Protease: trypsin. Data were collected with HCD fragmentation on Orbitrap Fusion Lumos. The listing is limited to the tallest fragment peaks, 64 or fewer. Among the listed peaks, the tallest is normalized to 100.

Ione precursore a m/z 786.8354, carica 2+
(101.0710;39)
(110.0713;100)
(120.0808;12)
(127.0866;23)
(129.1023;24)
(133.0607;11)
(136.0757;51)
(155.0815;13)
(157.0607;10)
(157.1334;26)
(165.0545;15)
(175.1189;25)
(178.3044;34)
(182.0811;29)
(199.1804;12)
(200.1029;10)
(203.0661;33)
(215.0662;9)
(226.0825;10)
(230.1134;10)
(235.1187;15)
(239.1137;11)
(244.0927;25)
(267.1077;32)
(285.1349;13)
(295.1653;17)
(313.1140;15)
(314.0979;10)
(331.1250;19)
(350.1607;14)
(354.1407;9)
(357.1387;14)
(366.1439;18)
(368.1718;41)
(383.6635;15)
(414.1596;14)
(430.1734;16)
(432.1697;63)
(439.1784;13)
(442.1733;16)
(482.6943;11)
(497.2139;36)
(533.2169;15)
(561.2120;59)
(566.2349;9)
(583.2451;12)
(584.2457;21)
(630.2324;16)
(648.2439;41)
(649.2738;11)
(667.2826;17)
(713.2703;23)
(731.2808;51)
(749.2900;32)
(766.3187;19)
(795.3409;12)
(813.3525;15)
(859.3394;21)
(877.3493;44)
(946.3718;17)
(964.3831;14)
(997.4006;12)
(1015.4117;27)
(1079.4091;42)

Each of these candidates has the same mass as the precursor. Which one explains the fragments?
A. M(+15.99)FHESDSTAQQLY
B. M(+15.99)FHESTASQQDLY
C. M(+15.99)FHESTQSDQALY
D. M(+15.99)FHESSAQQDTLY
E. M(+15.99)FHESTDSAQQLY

M(+15.99)FHESTQSDQALY, labeled C. Counting the matched b and y ions gives 5 for A, 6 for B, 11 for C, 5 for D and 6 for E.

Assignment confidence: secure
Ions assigned: 101.0710 immonium Q, 110.0713 immonium H, 120.0808 immonium F, 136.0757 immonium Y, 182.0811 y1, 200.1029 internal QA, 203.0661 internal SD, 230.1134 internal TQ, 239.1137 internal HE-CO, 244.0927 internal DQ, 267.1077 internal HE, 285.1349 internal FH, 295.1653 y2, 313.1140 internal QSD-H2O, 331.1250 internal QSD, 354.1407 internal HES, 366.1439 b6-H2O++, 368.1718 b3-CH4SO, 414.1596 b3-H2O, 430.1734 b7-H2O++, 432.1697 b3, 439.1784 b7++, 482.6943 b8++, 497.2139 b4-CH4SO, 533.2169 a4, 561.2120 b4, 584.2457 b5-CH4SO, 630.2324 b5-H2O, 648.2439 b5, 731.2808 b6-H2O, 749.2900 b6, 813.3525 b7-CH4SO, 859.3394 b7-H2O, 877.3493 b7, 946.3718 b8-H2O, 964.3831 b8, 1015.4117 b9-CH4SO, 1079.4091 b9